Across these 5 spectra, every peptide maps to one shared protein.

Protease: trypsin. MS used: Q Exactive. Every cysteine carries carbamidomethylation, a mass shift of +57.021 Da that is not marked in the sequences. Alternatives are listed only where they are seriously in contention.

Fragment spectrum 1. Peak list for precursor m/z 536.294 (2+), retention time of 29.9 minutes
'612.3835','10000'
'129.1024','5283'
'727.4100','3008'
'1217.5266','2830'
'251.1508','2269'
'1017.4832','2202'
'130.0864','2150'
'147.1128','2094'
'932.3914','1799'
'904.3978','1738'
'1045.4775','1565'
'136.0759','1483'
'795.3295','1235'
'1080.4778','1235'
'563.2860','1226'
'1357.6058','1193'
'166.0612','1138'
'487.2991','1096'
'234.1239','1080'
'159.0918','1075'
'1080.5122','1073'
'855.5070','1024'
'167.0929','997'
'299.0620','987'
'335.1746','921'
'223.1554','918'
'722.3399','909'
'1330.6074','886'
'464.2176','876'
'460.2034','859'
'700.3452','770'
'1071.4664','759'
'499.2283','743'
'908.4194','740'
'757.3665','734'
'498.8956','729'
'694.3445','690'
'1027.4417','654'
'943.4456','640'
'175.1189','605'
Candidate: DTKDPLLNR
Confidence in the match: 99%
Lower-ranked matches: n/a
Interpreted peaks: 612.3835 y5 | 727.4100 y6 | 855.5070 y7 | 460.2034 b4 | 175.1189 y1

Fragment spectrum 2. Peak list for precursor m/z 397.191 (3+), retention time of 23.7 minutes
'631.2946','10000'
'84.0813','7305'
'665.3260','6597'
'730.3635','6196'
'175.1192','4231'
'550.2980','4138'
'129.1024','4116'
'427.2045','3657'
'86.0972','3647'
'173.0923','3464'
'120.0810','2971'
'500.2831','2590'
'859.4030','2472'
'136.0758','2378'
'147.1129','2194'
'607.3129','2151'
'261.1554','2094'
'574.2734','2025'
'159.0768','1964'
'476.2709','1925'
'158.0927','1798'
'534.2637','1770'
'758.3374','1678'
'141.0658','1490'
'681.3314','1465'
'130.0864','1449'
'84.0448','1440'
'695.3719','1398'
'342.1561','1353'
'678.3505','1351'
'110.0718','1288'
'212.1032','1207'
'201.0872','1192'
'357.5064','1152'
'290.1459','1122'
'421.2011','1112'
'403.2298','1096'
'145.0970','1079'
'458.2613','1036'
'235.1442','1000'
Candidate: TGTAEVGFHDR
Confidence in the match: 99%
Lower-ranked matches: n/a
Interpreted peaks: 631.2946 y5 | 730.3635 y6 | 175.1192 y1 | 427.2045 y3 | 120.0810 Imm-F | 859.4030 y7 | 574.2734 y4 | 159.0768 b2 | 158.0927 y1-NH3 | 141.0658 b2-H2O | 84.0448 Imm-E-H2O | 342.1561 internal GFH | 110.0718 Imm-H | 290.1459 y2 | 421.2011 y7-H2O++

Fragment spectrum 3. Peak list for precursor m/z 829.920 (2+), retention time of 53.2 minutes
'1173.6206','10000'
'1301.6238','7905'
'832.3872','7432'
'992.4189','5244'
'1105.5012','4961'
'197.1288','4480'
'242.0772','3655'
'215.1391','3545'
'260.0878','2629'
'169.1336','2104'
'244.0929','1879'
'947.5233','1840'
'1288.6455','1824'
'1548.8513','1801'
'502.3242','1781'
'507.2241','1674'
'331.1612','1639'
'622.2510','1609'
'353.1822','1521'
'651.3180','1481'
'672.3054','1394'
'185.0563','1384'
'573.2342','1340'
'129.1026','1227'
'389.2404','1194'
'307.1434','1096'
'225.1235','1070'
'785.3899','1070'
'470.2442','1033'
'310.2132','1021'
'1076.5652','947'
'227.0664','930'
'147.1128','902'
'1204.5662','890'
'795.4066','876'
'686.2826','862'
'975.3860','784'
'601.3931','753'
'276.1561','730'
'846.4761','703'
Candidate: EIQDPETNMVILEK
Confidence in the match: 99%
Lower-ranked matches: n/a
Interpreted peaks: 1173.6206 y10 | 215.1391 a2 | 947.5233 y8 | 1288.6455 y11 | 502.3242 y4 | 353.1822 b3-H2O | 672.3054 internal PETNMV | 573.2342 internal PETNM | 129.1026 y1-H2O | 389.2404 y3 | 225.1235 b2-H2O | 1076.5652 y9 | 147.1128 y1 | 601.3931 y5 | 276.1561 y2 | 846.4761 y7
Probably co-isolated: DSGVPVICPIDAECK, 2+, precursor 830.39. Ions: 260.0878 b3 | 307.1434 y2 | 507.2241 y4 | 622.2510 y5 | 832.3872 y7 | 992.4189 y8 | 1105.5012 y9 | 1204.5662 y10 | 1301.6238 y11

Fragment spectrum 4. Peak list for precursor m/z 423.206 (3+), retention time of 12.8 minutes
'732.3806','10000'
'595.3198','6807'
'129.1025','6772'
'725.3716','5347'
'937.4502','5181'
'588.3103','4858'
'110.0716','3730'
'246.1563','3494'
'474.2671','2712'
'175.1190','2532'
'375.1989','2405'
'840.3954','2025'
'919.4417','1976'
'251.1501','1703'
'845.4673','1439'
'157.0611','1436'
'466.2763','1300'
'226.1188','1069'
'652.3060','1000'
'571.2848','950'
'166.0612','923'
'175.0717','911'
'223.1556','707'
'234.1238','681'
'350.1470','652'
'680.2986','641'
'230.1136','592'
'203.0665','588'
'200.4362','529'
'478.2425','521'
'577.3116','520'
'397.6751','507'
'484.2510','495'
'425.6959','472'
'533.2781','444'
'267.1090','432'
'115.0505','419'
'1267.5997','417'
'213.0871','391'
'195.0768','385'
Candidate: SDKPDHNVEAR
Confidence in the match: 99%
Lower-ranked matches: n/a
Interpreted peaks: 725.3716 y6 | 937.4502 y8 | 588.3103 y5 | 110.0716 Imm-H | 246.1563 y2 | 474.2671 y4 | 175.1190 y1 | 375.1989 y3 | 840.3954 y7 | 919.4417 y8-H2O | 652.3060 a6 | 571.2848 y5-NH3 | 175.0717 a2 | 350.1470 internal PDH | 680.2986 b6 | 203.0665 b2 | 478.2425 internal KPDH | 397.6751 b7++ | 533.2781 y9++ | 1267.5997 precursor | 213.0871 internal PD

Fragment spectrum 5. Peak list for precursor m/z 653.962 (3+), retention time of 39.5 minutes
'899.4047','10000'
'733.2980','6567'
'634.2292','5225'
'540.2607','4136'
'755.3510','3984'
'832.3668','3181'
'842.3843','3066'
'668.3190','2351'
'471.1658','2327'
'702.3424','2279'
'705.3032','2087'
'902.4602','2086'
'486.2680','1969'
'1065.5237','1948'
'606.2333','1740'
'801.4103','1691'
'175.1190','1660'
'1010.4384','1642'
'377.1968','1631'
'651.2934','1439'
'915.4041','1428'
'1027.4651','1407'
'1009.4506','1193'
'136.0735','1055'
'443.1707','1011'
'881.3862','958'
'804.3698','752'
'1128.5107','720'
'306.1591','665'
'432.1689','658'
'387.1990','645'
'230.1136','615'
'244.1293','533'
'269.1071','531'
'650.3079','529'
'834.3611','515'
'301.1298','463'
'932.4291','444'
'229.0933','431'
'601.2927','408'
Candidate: SDMHYVVTQGSSQYAMR
Confidence in the match: 99%
Lower-ranked matches: n/a
Interpreted peaks: 899.4047 y8 | 733.2980 b6 | 634.2292 b5 | 540.2607 y4 | 755.3510 y6 | 832.3668 b7 | 842.3843 y7 | 668.3190 y5 | 471.1658 b4 | 705.3032 a6 | 606.2333 a5 | 175.1190 y1 | 1010.4384 y9-NH3 | 377.1968 y3 | 651.2934 y5-NH3 | 915.4041 b8-H2O | 1027.4651 y9 | 1009.4506 y9-H2O | 136.0735 Imm-Y | 443.1707 a4 | 881.3862 y8-H2O | 804.3698 a7 | 1128.5107 y10 | 306.1591 y2 | 432.1689 internal MHY | 230.1136 internal TQ | 269.1071 internal MH | 301.1298 internal HY
Probably co-isolated: SGVYTVTDVPDR, 2+, precursor 654.83. Ions: 244.1293 b3 | 387.1990 y3 | 486.2680 y4 | 601.2927 y5 | 702.3424 y6 | 801.4103 y7 | 902.4602 y8 | 1065.5237 y9

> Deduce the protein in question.
Penicillin-binding protein 2 (mrdA, A0A0B7GRU3, Treponema phagedenis).

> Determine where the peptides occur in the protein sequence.
SDKPDHNVEAR (5-15), DTKDPLLNR (306-314), EIQDPETNMVILEK (480-493), SDMHYVVTQGSSQYAMR (513-529), TGTAEVGFHDR (539-549).

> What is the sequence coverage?
10% (62 of 624 residues).